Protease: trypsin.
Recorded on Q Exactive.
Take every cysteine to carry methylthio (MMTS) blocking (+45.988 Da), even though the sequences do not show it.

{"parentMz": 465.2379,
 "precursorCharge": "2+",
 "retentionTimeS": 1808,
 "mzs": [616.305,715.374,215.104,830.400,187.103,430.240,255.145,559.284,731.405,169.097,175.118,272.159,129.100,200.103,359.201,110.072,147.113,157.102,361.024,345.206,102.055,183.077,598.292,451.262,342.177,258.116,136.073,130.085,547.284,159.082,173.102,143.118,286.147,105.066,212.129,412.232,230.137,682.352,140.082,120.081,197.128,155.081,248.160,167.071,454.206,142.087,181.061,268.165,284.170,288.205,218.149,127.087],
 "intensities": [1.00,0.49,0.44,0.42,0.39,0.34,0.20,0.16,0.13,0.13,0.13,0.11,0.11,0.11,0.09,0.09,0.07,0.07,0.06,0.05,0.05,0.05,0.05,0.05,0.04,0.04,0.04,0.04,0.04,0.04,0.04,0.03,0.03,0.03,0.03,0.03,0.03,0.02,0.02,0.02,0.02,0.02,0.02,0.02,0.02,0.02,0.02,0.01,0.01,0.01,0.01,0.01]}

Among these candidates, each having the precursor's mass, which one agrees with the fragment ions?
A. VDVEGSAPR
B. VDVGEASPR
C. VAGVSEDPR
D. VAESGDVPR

B. In terms of matched b and y ions, the counts are 6 for A, 8 for B, 2 for C and 2 for D.

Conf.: confident, 99%
Labelled peaks: [(102.055, "Imm-E"), (175.118, "y1+"), (215.104, "b2+"), (255.145, "y2-NH3+"), (342.177, "y3-NH3+"), (359.201, "y3+"), (412.232, "y4-H2O+"), (430.240, "y4+"), (559.284, "y5+"), (598.292, "y6-H2O+"), (616.305, "y6+"), (715.374, "y7+"), (830.400, "y8+")]